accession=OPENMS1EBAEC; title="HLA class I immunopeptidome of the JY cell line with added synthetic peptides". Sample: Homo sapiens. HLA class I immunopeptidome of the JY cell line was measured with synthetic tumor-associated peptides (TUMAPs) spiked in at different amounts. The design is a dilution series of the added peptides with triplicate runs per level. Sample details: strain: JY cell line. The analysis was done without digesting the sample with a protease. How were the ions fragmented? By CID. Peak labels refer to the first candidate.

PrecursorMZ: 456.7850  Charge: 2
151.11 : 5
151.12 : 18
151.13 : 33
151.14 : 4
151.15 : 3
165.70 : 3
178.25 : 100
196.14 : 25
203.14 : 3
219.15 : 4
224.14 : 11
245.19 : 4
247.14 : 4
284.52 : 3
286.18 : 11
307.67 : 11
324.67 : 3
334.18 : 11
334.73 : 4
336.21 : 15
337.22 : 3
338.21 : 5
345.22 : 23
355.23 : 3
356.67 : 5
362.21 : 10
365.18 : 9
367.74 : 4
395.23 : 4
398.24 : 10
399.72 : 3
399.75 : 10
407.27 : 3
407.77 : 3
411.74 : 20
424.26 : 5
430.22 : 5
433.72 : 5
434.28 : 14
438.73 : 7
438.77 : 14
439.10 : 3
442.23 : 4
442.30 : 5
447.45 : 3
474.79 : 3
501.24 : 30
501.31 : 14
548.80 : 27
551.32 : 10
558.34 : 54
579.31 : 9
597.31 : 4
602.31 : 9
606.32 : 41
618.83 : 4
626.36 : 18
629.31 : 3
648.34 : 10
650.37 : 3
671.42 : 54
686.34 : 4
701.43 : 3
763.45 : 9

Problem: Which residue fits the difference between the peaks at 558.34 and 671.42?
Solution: Difference 113.08, in line with leucine or isoleucine (L/I) (residue mass 113.08).

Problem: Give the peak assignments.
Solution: 345.22: y3 +RAV, 501.31: y5 +GV, 558.34: y6 +G, 671.42: y7 +L, 336.21: y7^2+, 355.23: b3 +QLL, 398.24: b8^2+, 224.14: b2-H2O, 337.22: b3-H2O, 338.21: b3-NH3, 395.23: b4-NH3, 551.32: b6-NH3

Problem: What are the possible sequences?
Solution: QLLGGVRAV
Reliability: very strong
Alternatives: -

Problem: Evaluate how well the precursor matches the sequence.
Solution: Since the calculated m/z is 456.7849, the error works out to +0.2 ppm.

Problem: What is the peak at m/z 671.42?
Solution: The ion y7 accounts for m/z 671.42: the last 7 residues (LGGVRAV), charge 1+.

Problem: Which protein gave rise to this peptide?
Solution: StAR-related lipid transfer protein 13 (STARD13, Q9Y3M8), residues 1040 to 1048.

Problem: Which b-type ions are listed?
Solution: b3 and b8.